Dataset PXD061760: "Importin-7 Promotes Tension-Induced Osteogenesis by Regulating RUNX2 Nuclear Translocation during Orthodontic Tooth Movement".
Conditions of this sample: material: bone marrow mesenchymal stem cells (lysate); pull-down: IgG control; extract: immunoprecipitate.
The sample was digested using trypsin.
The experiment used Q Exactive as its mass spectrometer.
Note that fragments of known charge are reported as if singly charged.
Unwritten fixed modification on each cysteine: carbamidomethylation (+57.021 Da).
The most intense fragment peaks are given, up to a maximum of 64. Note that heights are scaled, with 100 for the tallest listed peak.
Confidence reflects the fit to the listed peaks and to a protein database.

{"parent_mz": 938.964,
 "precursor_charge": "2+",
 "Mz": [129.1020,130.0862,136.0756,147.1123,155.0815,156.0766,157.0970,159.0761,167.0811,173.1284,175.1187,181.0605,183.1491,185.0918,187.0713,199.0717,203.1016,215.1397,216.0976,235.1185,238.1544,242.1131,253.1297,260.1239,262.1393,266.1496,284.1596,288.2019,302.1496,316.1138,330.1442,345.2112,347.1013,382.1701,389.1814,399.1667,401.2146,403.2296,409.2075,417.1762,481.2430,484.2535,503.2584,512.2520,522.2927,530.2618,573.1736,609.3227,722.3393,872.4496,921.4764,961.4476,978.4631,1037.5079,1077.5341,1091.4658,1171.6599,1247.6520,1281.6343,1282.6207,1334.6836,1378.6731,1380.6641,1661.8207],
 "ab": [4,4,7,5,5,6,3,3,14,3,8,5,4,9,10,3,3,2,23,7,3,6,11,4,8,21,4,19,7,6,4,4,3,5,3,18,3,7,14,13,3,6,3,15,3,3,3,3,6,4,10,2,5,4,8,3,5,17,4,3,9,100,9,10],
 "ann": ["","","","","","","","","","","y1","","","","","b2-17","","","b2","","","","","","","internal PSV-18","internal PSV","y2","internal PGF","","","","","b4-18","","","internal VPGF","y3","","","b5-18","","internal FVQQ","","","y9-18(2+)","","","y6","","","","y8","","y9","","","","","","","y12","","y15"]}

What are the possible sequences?
SQPSVPGFVQQGFDDLR - 99%

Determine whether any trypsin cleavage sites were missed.
The peptide contains none.

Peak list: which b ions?
b2.